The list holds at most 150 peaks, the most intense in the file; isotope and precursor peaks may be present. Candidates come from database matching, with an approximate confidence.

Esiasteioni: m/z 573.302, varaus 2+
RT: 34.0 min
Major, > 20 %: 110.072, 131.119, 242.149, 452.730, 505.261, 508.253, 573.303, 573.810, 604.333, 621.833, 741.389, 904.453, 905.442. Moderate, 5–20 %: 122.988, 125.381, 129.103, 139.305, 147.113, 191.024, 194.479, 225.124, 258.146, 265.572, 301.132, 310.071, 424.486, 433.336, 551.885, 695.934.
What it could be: {"LQYHVTQEK": "very high, 99%"}
Mods: none
Theoretical neutral mass: 1144.5877 Da
Protein: Methionine-R-sulfoxide reductase B3 (MSRB3, Q8IXL7)
Residues: 57-65
Species: Homo sapiens
Neutral mass: 1144.589 Da
Peaks accounted for: 904.453 [y7]; 505.261 [y4]; 573.303 [p++]; 452.730 [y7++]; 604.333 [y5]; 242.149 [b2]; 741.389 [y6]; 110.072 [imm(H)]; 301.132 [internal YH]; 258.146 [y2-H2O]; 225.124 [b2-NH3]; 147.113 [y1]; 129.103 [y1-H2O]

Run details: The material is from Homo sapiens. The spectra were recorded with HCD fragmentation.